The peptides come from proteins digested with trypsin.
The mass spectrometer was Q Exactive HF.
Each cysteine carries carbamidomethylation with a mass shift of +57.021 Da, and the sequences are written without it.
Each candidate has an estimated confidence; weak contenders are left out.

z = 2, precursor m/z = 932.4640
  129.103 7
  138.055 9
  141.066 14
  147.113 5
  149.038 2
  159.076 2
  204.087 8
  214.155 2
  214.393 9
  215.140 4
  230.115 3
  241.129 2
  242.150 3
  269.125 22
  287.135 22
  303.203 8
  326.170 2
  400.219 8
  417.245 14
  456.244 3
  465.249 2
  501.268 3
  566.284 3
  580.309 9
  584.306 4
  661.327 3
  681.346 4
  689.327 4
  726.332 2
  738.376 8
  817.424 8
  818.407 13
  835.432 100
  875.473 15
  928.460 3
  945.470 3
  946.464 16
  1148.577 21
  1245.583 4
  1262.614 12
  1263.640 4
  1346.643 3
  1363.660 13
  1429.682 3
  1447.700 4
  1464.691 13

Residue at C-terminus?
Residue: lysine (K).

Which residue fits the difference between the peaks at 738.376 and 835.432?
The gap equals 97.056 and corresponds to proline (P), which has a residue mass of 97.053.

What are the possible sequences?
GTQLTTNGQQPGTYNGVK
Reliability: high, 99%

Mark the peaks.
147.113  y_1
303.203  y_3
417.245  y_4
580.309  y_5
738.376  y_7
835.432  y_8
1148.577  y_11
1262.614  y_12
1363.660  y_13
159.076  b_2
287.135  b_3
400.219  b_4
501.268  b_5
129.103  y_1-H2O
817.424  y_8-H2O
818.407  y_8-NH3
946.464  y_9-NH3
1245.583  y_12-NH3
1346.643  y_13-NH3
141.066  b_2-H2O
269.125  b_3-H2O
584.306  b_6-H2O
1429.682  b_14-H2O
214.155  internal QL-CO
215.140  internal LT
230.115  internal TQ
242.150  internal QL

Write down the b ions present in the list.
b2, b3, b4 and b5.

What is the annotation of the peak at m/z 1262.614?
m/z 1262.614 is y_12: the last 12 residues (NGQQPGTYNGVK), charge 1+.

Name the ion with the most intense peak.
Ion y_8 is the peak at m/z 835.432: the last 8 residues (PGTYNGVK), charge 1+.